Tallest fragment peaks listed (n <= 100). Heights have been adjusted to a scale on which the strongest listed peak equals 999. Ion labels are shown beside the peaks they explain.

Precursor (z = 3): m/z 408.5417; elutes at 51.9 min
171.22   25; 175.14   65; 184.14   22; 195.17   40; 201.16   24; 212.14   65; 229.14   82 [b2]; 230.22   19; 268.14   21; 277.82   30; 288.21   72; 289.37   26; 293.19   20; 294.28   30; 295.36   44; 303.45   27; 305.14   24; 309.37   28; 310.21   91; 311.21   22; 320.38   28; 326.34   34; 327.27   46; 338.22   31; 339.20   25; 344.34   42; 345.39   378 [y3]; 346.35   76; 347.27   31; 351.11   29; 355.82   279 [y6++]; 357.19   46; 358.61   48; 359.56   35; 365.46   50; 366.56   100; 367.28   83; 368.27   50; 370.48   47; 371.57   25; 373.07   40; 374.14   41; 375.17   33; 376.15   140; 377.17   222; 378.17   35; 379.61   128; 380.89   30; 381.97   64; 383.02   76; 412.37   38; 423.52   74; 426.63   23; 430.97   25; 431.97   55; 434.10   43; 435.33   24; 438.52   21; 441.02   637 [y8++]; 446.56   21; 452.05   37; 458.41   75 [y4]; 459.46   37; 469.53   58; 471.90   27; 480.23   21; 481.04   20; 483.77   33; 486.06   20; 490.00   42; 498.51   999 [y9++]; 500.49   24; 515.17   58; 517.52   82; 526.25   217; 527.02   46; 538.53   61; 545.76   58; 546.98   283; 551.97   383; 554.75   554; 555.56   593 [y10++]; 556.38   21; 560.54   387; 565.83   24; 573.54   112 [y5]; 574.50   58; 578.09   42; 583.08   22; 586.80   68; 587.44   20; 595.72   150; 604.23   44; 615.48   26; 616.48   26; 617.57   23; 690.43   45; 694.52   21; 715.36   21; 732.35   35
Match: NNDGLHDLGIR
Match confidence: secure
Competing matches: none close
Modifications: none
Calculated monoisotopic mass: 1222.6054 Da
Intensity explained: 35%
Bond coverage: 7 of 10
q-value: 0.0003
Species: Haloferax volcanii
Measured neutral mass: 1222.603 Da

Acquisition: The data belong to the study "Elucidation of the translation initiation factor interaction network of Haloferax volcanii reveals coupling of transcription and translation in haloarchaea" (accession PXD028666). The sample was sourced from Haloferax volcanii. The study maps the protein-protein interaction network of archaeal translation initiation factors and RNA polymerase subunits in Haloferax volcanii. N-terminally His6-tagged baits were overproduced in deletion or wild-type strains, affinity isolated under high salt, and co-isolated proteins identified by LC-MS/MS, with DHFR-overproducing and empty-vector strains as negative controls, in three biological replicates. Conditions of this sample: material: cytoplasmic extract, nickel affinity eluate; extract: His6-tag co-affinity isolation, tryptic digest. Peptides were produced with trypsin as the protease. Instrument = LTQ Orbitrap Velos; fragmentation = CID. Fragment tolerance: 0.5 m/z.